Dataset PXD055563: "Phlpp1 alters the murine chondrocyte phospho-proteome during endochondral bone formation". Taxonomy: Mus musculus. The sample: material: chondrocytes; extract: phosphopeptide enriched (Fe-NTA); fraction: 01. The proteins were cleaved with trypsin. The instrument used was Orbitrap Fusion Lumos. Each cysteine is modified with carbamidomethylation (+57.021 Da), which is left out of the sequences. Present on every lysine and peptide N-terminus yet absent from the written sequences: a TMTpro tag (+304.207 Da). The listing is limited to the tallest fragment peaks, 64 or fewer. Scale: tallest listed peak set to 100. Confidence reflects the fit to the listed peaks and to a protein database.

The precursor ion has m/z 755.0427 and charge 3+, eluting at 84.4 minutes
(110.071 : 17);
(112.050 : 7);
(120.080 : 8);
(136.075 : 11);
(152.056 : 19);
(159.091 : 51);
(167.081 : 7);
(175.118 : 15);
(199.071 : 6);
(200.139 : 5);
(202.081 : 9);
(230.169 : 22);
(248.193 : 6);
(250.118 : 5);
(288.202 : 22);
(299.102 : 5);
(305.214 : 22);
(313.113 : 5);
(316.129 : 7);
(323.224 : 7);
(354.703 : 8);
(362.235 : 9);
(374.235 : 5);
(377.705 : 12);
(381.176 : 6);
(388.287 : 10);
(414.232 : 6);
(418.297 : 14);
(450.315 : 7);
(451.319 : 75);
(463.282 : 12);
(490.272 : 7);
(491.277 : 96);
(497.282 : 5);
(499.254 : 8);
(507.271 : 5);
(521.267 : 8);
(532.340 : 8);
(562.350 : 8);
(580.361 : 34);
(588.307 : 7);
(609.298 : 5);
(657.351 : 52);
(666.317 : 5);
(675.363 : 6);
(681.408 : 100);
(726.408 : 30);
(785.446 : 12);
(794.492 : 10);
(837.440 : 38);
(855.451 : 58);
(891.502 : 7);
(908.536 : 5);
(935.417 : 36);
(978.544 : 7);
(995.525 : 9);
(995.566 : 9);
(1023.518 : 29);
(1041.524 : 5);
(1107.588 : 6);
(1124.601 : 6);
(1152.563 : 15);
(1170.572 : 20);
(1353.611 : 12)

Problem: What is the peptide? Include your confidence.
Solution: GEPS[+79.9663]PTWESNITEK [highly likely]

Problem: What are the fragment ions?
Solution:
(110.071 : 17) [?];
(112.050 : 7) [?];
(120.080 : 8) [?];
(136.075 : 11) [?];
(152.056 : 19) [?];
(159.091 : 51) [imm W];
(167.081 : 7) [?];
(175.118 : 15) [?];
(199.071 : 6) [?];
(200.139 : 5) [?];
(202.081 : 9) [int SN];
(230.169 : 22) [?];
(248.193 : 6) [?];
(250.118 : 5) [?];
(288.202 : 22) [?];
(299.102 : 5) [?];
(305.214 : 22) [whole tag];
(313.113 : 5) [?];
(316.129 : 7) [int WE];
(323.224 : 7) [?];
(354.703 : 8) [?];
(362.235 : 9) [b1];
(374.235 : 5) [?];
(377.705 : 12) [?];
(381.176 : 6) [?];
(388.287 : 10) [?];
(414.232 : 6) [?];
(418.297 : 14) [?];
(450.315 : 7) [?];
(451.319 : 75) [y1];
(463.282 : 12) [a2];
(490.272 : 7) [?];
(491.277 : 96) [b2];
(497.282 : 5) [?];
(499.254 : 8) [?];
(507.271 : 5) [?];
(521.267 : 8) [?];
(532.340 : 8) [?];
(562.350 : 8) [y2-H2O];
(580.361 : 34) [y2];
(588.307 : 7) [?];
(609.298 : 5) [?];
(657.351 : 52) [b4-H3PO4];
(666.317 : 5) [?];
(675.363 : 6) [?];
(681.408 : 100) [y3];
(726.408 : 30) [?];
(785.446 : 12) [?];
(794.492 : 10) [y4];
(837.440 : 38) [?];
(855.451 : 58) [b6-H3PO4];
(891.502 : 7) [y5-NH3];
(908.536 : 5) [y5];
(935.417 : 36) [b6-H2O];
(978.544 : 7) [y6-NH3];
(995.525 : 9) [?];
(995.566 : 9) [y6];
(1023.518 : 29) [?];
(1041.524 : 5) [b7-H3PO4];
(1107.588 : 6) [y7-NH3];
(1124.601 : 6) [y7];
(1152.563 : 15) [?];
(1170.572 : 20) [b8-H3PO4];
(1353.611 : 12) [?]

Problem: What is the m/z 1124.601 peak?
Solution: m/z 1124.601 corresponds to y7, i.e. the last 7 residues (ESNITEK), charge 1+.

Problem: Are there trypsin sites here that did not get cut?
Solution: There are none.

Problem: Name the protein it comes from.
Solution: Histone-lysine N-methyltransferase SETD5 (Setd5, Q5XJV7), residues 1194 to 1207.

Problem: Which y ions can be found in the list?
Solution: y1, y2, y3, y4, y5, y6 and y7.